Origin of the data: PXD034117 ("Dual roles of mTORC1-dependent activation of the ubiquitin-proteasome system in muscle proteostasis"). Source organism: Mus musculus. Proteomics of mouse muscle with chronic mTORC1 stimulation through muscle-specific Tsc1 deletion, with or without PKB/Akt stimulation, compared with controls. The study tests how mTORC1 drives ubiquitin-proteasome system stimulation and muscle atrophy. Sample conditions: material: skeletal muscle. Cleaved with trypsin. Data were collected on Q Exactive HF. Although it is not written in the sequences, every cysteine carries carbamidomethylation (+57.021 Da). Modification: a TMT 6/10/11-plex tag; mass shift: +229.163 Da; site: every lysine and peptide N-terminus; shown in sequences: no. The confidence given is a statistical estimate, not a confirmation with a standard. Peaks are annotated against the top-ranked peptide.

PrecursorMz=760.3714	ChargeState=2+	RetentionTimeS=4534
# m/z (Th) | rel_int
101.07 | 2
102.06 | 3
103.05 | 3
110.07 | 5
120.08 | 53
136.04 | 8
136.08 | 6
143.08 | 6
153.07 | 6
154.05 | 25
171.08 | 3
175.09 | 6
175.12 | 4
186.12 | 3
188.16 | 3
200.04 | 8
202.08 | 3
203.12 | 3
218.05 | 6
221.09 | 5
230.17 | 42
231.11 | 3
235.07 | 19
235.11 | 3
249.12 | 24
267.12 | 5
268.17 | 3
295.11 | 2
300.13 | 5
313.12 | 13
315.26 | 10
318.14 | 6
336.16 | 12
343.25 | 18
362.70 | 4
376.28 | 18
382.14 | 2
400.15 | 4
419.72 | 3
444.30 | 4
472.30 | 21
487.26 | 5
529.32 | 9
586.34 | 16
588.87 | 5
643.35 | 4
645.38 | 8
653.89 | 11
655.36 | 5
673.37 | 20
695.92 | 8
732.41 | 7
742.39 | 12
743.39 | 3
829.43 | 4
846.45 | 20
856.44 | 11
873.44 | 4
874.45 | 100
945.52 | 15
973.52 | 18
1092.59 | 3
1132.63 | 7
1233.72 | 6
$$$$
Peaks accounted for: E immonium 102.06; F immonium 120.08; SN internal 202.08; whole tag 230.17; SM(+15.99) internal 235.07; FS internal 235.11; y2-CH4SO 249.12; y2-H2O 295.11; y2 313.12; a1 315.26; y3-CH4SO 336.16; b1 343.25; y3-H2O 382.14; y3 400.15; a2 444.30; b2 472.30; b3 529.32; b4 586.34; a5 645.38; b5-H2O 655.36; b5 673.37; b6-H2O 742.39; a7 846.45; b7-H2O 856.44; b7 874.45; a8 945.52; b8 973.52
Call: IEGGSSNVFSM(+15.99)F (secure)
Explained intensity: 68%
Measured neutral mass: 1518.728 Da
Peptide ends: one end was not made by the enzyme